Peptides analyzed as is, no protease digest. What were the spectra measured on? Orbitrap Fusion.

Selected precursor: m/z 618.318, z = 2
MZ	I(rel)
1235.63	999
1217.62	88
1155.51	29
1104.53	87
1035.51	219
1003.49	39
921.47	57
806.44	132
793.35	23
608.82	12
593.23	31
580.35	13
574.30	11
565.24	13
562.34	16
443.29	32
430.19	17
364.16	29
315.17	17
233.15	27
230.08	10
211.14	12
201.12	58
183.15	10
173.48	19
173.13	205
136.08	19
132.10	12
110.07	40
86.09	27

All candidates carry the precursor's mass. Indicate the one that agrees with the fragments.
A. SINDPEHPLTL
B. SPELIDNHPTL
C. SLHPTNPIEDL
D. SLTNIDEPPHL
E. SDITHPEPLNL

SINDPEHPLTL, choice A.

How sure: 99%
Assignments: 86.09 Imm-L/I, 110.07 Imm-H, 132.10 y1, 173.13 a2, 183.15 int(PL-CO), 201.12 b2, 211.14 int(PL), 230.08 int(ND), 233.15 y2, 315.17 b3, 364.16 int(PEH), 430.19 b4, 443.29 y4, 562.34 y5-H2O, 574.30 int(PEHPL), 580.35 y5, 793.35 b7, 806.44 y7, 921.47 y8, 1003.49 b9, 1035.51 y9, 1104.53 b10, 1235.63 parent